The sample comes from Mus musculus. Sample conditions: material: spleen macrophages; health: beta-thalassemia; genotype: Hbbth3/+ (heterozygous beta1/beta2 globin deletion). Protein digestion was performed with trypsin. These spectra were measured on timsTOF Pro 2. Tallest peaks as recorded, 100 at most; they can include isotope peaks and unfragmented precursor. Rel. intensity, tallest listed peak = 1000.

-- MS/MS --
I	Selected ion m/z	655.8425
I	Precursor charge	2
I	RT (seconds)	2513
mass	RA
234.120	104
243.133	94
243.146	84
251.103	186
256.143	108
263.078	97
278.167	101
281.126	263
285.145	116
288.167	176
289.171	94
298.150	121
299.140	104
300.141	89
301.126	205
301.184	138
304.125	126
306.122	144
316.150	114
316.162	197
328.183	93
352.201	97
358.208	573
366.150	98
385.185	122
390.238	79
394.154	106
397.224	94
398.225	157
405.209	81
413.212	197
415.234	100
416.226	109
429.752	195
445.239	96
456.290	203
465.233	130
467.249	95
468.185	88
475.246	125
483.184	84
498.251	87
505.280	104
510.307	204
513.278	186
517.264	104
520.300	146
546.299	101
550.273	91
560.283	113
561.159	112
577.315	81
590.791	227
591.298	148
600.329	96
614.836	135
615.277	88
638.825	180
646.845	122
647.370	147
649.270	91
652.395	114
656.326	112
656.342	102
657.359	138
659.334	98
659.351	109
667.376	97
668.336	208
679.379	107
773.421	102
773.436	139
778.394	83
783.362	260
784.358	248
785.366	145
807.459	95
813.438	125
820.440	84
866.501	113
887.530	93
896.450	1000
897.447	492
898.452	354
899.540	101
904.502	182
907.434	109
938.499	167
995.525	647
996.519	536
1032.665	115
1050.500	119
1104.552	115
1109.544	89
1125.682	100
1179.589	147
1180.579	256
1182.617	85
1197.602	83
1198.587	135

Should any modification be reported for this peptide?
Yep: oxidation on W2.

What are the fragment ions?
y3 +GPK = 301.184, y4 +G = 358.208, y5 +F = 505.280, y6 +Y = 668.336, y7 +D = 783.362, y8 +L = 896.450, y9 +V = 995.525, y10 +W(ox) = 1197.602, b2 +IW(ox) = 316.162, b3 +V = 415.234, y10-H2O = 1179.589, y10-NH3 = 1180.579, y10-NH3++ = 590.791, b2-H2O = 298.150, b3-H2O = 397.224, b4-H2O = 510.307, a2 = 288.167, precursor-H2O++ = 646.845, int(DYFG) = 483.184, y10-NH3++ 13C = 591.298, y8 13C = 897.447, y8 13C2 = 898.452

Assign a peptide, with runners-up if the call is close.
IW(ox)VLDYFGGPK (strong)

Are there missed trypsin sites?
Count: 0.

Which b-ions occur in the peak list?
b2 and b3.